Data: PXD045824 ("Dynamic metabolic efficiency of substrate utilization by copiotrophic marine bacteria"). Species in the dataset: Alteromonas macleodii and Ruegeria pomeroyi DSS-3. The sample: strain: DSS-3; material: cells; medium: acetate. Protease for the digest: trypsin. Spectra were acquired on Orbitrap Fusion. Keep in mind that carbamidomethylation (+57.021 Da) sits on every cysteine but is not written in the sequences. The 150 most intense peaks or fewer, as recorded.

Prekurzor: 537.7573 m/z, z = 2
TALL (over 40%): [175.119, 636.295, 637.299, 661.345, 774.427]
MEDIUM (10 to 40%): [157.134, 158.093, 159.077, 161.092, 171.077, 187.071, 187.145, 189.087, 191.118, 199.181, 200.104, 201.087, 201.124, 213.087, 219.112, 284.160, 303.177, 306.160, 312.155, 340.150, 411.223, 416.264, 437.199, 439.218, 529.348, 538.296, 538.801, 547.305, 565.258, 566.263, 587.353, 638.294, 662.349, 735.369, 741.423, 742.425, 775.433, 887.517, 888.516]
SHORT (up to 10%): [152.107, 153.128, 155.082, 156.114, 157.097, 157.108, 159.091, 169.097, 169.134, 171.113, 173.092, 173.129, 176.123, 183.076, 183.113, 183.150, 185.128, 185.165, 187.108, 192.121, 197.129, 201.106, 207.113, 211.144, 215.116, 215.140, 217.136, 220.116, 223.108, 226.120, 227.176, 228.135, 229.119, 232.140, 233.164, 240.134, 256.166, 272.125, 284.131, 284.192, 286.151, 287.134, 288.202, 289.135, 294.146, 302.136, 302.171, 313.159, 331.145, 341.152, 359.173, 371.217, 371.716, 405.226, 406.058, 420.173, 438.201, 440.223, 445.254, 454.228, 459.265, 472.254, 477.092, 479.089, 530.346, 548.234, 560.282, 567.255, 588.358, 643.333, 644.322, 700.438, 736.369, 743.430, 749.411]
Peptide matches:
1) (pyro)-QDIVAQMMR 99%
Mass error: +0.2 ppm
Matched intensity: 35%
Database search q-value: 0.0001
Species: Ruegeria pomeroyi
Neutral mass: 1073.500 Da
Stretches of unproven order: Q1-I3
Peak identities: 157.11 (y(1)-H2O), 158.09 (y(1)-NH3), 175.12 (y(1)), 176.12 (y(1) iso1), 289.14 (y(2)-NH3), 306.16 (y(2)), 312.16 (a(3)), 313.16 (a(3) iso1), 331.15 (int. AQM), 340.15 (b(3)), 341.15 (b(3) iso1), 411.22 (a(4)), 420.17 (y(3)-NH3), 437.20 (y(3)), 438.20 (y(3) iso1), 439.22 (b(4)), 440.22 (b(4) iso1), 548.23 (y(4)-NH3), 565.26 (y(4)), 566.26 (y(4) iso1), 636.30 (y(5)), 637.30 (y(5) iso1), 735.37 (y(6)), 736.37 (y(6) iso1)
Probable co-eluting peptide: STLLNMLAGR, charge 2, m/z 538.30; its peaks: 189.09 (b(2)), 232.14 (y(2)), 302.17 (b(3)), 303.18 (y(3)), 416.26 (y(4)), 547.31 (y(5)), 661.35 (y(6)), 774.43 (y(7)), 887.52 (y(8))